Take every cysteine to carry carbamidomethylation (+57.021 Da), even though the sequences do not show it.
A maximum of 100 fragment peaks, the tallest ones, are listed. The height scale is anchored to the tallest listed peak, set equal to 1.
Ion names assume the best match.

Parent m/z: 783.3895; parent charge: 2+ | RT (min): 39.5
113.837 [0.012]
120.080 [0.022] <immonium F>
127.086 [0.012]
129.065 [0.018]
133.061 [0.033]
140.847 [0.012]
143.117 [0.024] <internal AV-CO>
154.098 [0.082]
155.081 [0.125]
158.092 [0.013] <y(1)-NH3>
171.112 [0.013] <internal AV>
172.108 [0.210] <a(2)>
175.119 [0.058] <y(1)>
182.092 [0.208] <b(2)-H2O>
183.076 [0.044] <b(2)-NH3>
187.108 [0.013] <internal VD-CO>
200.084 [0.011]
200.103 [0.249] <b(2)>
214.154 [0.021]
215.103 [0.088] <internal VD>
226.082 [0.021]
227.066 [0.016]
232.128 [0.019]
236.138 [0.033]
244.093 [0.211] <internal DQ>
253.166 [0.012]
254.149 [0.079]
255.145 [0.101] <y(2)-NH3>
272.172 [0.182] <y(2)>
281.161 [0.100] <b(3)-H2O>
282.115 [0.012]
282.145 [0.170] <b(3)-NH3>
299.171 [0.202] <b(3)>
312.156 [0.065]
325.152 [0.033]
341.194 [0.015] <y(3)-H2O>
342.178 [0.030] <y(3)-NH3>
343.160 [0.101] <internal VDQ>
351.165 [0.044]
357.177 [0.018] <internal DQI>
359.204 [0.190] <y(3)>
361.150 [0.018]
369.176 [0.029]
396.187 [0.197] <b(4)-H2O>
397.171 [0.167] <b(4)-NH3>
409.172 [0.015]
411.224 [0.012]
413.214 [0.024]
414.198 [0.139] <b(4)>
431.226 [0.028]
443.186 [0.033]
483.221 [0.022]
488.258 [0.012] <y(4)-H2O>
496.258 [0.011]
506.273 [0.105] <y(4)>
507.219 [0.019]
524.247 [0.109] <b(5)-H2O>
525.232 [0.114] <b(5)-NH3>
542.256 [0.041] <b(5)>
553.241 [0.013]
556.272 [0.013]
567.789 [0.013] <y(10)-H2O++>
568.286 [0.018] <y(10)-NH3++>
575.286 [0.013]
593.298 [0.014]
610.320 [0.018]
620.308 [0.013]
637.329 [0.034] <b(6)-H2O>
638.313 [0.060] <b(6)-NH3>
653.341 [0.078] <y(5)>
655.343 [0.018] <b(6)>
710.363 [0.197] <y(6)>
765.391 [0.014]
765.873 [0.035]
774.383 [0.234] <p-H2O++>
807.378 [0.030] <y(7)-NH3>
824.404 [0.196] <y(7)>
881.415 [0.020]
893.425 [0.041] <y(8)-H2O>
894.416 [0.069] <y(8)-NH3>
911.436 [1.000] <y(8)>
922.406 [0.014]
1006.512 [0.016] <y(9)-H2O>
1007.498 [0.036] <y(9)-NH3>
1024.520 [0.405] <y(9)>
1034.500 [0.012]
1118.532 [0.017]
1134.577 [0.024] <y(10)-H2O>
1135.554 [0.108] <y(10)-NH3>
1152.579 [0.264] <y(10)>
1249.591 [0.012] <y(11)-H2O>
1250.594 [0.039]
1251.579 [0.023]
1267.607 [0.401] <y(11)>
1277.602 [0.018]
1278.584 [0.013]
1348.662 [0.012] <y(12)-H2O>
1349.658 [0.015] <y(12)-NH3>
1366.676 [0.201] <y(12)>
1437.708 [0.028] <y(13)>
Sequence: QAVDQISNGFFSPR 99%
Modifications: none
Chemical formula: C69H104N20O22
Calculated mass: 1564.7634 Da
Explained intensity: 85%
Bond coverage: 13 of 13
Residues whose order the peaks leave open: none

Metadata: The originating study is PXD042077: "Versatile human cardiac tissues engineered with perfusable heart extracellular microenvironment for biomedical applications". In terms of species, the sample is from Sus scrofa domesticus. Decellularized porcine heart extracellular matrix (HEM) hydrogel, used as a scaffold for engineered human cardiac tissues, was profiled by bottom-up proteomics. The design tests reproducibility across production batches from one donor (A#1–A#3) and across different donor hearts (A, B, C). Experimental condition: material: decellularized heart extracellular matrix hydrogel. Digestion protease: trypsin. Measured on Q Exactive HF (HCD).